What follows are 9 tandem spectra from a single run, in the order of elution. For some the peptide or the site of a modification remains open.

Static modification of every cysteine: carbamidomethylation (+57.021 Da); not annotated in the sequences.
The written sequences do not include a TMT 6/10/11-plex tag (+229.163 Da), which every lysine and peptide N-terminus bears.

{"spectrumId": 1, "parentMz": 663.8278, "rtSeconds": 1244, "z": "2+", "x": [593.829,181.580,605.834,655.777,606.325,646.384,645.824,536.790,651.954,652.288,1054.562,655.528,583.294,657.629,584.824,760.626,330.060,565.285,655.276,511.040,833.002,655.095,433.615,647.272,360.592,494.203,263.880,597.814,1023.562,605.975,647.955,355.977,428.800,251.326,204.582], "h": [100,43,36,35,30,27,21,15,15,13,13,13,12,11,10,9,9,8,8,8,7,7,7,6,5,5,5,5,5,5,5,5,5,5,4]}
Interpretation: unidentified
Measured neutral mass: 1325.641 Da

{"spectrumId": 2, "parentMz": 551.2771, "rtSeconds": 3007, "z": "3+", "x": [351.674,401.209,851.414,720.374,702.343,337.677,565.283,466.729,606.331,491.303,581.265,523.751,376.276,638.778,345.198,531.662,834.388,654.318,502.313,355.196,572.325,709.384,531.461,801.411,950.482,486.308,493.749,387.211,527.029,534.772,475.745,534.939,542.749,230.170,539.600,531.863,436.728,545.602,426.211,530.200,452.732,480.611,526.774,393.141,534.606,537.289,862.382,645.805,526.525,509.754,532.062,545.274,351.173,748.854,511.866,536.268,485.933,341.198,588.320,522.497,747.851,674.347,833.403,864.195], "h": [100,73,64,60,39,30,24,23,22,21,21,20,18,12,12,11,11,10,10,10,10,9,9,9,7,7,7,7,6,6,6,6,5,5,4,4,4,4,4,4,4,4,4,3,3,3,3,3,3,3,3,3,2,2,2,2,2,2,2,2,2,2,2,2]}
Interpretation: FGFGFM(ox)NDDK (confidence 60%); else something unlisted (confidence 40%)
Measured neutral mass: 1650.809 Da
Annotation:
* 376.276 = y1+ +K
* 491.303 = y2+ +D
* 606.331 = y3+ +D
* 720.374 = y4+ +N
* 588.320 = y3-H2O+
* 950.482 = y6-CH4SO+
* 545.274 = precursor-H2O+++
* 545.602 = precursor-NH3+++
* 230.170 = whole tag

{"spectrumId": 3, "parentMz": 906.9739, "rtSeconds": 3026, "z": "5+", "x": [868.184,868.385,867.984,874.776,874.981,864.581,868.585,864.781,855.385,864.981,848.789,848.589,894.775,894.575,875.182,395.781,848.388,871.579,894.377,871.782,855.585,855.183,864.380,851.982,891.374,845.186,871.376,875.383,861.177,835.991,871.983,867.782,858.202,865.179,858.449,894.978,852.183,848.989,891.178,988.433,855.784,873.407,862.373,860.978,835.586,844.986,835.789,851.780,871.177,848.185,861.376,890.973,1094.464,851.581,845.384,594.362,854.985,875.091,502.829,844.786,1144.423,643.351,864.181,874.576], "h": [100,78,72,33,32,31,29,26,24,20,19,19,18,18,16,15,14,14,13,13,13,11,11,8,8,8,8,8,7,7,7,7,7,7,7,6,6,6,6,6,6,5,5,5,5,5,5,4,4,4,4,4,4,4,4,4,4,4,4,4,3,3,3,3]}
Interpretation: no confident match
Measured neutral mass: 4529.833 Da

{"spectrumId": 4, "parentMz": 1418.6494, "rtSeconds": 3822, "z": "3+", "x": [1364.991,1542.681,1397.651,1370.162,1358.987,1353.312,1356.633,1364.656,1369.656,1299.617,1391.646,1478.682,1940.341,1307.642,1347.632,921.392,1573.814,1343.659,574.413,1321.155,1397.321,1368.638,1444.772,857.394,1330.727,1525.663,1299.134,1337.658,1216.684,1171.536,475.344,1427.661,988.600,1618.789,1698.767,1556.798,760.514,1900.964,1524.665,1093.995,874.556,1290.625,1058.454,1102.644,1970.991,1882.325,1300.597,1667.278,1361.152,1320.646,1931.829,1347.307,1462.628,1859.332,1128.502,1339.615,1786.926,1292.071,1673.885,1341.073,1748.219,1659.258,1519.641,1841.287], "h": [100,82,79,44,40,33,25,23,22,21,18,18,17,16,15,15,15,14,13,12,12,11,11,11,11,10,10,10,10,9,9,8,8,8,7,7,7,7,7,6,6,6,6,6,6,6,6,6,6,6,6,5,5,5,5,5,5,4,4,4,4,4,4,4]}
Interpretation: unassigned
Measured neutral mass: 4252.926 Da

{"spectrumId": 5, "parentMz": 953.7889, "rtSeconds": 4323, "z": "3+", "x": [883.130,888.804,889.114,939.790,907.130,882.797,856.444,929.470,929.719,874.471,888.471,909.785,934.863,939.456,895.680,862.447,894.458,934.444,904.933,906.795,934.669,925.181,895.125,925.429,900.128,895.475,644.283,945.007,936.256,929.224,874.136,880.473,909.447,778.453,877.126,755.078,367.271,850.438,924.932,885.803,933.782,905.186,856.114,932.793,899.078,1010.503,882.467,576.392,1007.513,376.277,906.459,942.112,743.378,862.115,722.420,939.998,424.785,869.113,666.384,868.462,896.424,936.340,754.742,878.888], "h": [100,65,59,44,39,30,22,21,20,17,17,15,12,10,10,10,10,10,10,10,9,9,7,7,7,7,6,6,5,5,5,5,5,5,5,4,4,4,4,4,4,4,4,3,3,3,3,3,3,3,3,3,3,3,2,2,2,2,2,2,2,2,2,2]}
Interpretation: unassigned
Measured neutral mass: 2858.345 Da

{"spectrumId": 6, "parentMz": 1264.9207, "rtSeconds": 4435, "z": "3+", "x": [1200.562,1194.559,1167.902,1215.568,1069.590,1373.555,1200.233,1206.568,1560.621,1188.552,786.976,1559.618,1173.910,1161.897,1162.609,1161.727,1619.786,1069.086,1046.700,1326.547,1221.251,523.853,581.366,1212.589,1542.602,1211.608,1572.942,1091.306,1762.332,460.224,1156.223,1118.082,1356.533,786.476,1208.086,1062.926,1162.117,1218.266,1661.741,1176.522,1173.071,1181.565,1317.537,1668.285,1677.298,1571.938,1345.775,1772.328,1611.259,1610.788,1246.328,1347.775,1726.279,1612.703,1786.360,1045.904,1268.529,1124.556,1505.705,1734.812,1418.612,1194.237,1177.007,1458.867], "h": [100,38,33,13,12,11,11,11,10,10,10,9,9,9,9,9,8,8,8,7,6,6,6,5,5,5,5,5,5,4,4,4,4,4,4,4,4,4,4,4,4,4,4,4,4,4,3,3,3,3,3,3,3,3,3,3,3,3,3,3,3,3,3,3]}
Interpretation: not identified
Measured neutral mass: 3791.740 Da

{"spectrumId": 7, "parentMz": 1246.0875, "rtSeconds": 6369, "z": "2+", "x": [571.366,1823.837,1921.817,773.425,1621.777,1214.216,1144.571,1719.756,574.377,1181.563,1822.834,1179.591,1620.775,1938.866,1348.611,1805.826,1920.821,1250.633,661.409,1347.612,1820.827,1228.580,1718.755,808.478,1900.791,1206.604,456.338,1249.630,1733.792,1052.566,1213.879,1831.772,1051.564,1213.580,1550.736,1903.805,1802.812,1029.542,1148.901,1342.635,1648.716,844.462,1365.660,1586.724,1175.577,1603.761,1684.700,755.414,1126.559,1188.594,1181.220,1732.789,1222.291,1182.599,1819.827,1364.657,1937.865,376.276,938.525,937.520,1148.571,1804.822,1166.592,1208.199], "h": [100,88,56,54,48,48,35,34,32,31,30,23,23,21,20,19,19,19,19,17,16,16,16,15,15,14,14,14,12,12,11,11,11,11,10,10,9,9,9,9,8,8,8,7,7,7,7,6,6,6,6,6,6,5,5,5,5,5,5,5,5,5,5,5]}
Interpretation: not identified
Measured neutral mass: 2490.160 Da

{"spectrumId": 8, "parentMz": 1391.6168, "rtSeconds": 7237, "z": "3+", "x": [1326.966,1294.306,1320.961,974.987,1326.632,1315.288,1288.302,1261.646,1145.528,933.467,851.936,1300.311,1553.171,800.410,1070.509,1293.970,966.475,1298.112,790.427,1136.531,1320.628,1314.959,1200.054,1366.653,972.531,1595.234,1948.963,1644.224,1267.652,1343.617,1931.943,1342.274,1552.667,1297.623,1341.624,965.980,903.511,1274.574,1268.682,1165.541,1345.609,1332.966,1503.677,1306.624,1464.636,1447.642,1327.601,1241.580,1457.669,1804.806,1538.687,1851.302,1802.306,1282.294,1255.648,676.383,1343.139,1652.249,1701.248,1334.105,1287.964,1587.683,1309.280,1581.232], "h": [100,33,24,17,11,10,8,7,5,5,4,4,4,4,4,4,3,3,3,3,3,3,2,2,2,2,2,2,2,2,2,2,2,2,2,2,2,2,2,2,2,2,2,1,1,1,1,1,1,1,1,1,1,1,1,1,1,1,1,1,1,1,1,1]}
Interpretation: unidentified
Measured neutral mass: 4171.829 Da

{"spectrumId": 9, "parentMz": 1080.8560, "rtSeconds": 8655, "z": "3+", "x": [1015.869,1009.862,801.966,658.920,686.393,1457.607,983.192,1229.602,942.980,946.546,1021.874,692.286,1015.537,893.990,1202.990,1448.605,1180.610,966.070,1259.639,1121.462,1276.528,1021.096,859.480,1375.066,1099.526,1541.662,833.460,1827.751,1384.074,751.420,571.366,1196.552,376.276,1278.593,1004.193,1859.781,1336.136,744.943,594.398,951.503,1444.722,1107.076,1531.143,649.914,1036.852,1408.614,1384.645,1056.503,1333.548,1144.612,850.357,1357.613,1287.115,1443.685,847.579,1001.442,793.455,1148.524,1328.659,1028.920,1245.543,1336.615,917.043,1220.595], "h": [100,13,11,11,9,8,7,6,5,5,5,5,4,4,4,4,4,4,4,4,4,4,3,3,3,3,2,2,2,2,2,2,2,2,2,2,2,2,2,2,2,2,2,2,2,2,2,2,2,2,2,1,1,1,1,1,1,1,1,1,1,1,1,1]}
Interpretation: not identified
Measured neutral mass: 3239.546 Da

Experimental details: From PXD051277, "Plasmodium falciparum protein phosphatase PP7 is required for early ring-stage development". The sample is from Plasmodium falciparum 3D7. Protease: trypsin. Note that the data were acquired on Orbitrap Eclipse with CID fragmentation.